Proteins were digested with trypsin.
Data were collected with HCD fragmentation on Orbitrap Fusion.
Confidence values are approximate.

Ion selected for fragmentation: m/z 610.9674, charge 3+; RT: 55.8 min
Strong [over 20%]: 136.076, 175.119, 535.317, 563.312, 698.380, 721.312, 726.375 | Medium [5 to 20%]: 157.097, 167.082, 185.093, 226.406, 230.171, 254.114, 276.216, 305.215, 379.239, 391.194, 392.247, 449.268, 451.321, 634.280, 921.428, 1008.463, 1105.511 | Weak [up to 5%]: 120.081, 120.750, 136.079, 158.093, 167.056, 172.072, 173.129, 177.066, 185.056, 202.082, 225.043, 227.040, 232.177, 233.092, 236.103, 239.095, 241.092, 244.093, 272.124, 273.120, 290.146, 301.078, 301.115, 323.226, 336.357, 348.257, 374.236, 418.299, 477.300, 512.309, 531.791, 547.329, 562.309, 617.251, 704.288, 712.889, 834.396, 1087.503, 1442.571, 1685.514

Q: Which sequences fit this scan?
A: (tmtpro)-SGNYPSSLSNETDR
Conf.: 0.99

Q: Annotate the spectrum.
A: 136.076 = imm. Y | 157.097 = int PS-CO | 158.093 = y1-NH3 | 167.082 = int PS-H2O | 172.072 = int GN | 175.119 = y1 | 185.093 = int PS | 202.082 = int SN | 244.093 = int NE | 254.114 = int PSS-H2O | 272.124 = int PSS | 273.120 = y2-NH3 | 290.146 = y2 | 305.215 = tag ion | 391.194 = y3 | 392.247 = b1 | 449.268 = b2 | 535.317 = a3 | 563.312 = b3 | 617.251 = y5-NH3 | 634.280 = y5 | 698.380 = a4 | 704.288 = y6-NH3 | 721.312 = y6 | 726.375 = b4 | 834.396 = y7 | 921.428 = y8 | 1008.463 = y9 | 1087.503 = y10-H2O | 1105.511 = y10

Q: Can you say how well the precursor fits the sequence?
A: Computed m/z 610.9645, giving +4.8 ppm error.

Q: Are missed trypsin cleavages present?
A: None.

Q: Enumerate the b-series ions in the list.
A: b1, b2, b3 and b4.

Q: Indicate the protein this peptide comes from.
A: LanC like glutathione S-transferase 2 (Lancl2, A0ABK0LJ32), residues 367 to 380 (other genes whose proteins hold it: 1).